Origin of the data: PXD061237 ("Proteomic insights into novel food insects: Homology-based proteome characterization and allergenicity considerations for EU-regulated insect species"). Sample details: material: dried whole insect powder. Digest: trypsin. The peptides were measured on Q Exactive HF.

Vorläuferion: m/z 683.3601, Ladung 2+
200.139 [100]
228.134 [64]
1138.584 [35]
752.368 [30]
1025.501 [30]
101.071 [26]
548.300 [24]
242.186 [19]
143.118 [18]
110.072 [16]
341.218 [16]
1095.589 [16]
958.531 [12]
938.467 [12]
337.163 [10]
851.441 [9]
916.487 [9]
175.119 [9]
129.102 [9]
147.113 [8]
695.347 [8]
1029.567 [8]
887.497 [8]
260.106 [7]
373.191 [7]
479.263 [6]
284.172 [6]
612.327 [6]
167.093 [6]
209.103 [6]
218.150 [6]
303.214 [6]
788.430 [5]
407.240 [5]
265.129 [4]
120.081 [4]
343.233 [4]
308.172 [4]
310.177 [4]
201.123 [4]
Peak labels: 147.113 = y1 | 284.172 = y2 | 695.347 = y6 | 752.368 = y7 | 851.441 = y8 | 938.467 = y9 | 1025.501 = y10 | 1138.584 = y11 | 228.134 = b2 | 341.218 = b3 | 129.102 = y1-H2O | 101.071 = a1 | 200.139 = a2 | 201.123 = internal-LS | 209.103 = internal-AH | 110.072 = imm. H
Best candidate: (cam)-AVLSSVGPNEAHK - fair, 65%
Measured neutral mass: 1364.706 Da